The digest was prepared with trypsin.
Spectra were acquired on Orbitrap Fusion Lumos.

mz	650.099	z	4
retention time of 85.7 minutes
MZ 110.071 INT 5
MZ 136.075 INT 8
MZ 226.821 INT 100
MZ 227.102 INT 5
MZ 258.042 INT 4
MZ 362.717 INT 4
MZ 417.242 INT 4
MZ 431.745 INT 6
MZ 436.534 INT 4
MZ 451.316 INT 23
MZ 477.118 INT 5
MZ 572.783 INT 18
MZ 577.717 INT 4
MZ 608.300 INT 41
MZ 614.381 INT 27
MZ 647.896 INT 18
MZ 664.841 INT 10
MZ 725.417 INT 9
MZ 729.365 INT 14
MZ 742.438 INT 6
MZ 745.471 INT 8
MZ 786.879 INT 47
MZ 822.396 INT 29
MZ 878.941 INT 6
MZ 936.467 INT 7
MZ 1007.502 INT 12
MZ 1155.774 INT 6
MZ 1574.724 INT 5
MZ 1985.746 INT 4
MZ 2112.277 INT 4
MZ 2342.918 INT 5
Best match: (+304.21)-MEELEAHAIEN(+0.98)AIVQYK(+304.21)
Assignment confidence: very high, 99%
Modified residues: a TMTpro tag on the N-terminus, deamidation on N11 and a TMTpro tag on K17 | Elemental formula: C103[13C]14H187N23[15N]4O36S | Monoisotopic mass: 2596.3704 Da | Backbone bonds with an ion: 12 of 16 | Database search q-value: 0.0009 | Source protein: DNA binding HTH domain-containing protein (Bd1238, Q6MNL0) | Precursor neutral mass: 2596.367 Da | Order not shown by the fragments: M1-E5
Explained peaks:
MZ 110.071 INT 5 = imm(H)
MZ 136.075 INT 8 = imm(Y)
MZ 226.821 INT 100 = unassigned
MZ 227.102 INT 5 = unassigned
MZ 258.042 INT 4 = unassigned
MZ 362.717 INT 4 = unassigned
MZ 417.242 INT 4 = unassigned
MZ 431.745 INT 6 = unassigned
MZ 436.534 INT 4 = unassigned
MZ 451.316 INT 23 = y1
MZ 477.118 INT 5 = unassigned
MZ 572.783 INT 18 = b7++
MZ 577.717 INT 4 = unassigned
MZ 608.300 INT 41 = b8++
MZ 614.381 INT 27 = y2
MZ 647.896 INT 18 = unassigned
MZ 664.841 INT 10 = b9++
MZ 725.417 INT 9 = y3-NH3
MZ 729.365 INT 14 = b10++
MZ 742.438 INT 6 = y3
MZ 745.471 INT 8 = unassigned
MZ 786.879 INT 47 = b11++
MZ 822.396 INT 29 = b12++
MZ 878.941 INT 6 = b13++
MZ 936.467 INT 7 = b5
MZ 1007.502 INT 12 = b6
MZ 1155.774 INT 6 = unassigned
MZ 1574.724 INT 5 = unassigned
MZ 1985.746 INT 4 = unassigned
MZ 2112.277 INT 4 = unassigned
MZ 2342.918 INT 5 = unassigned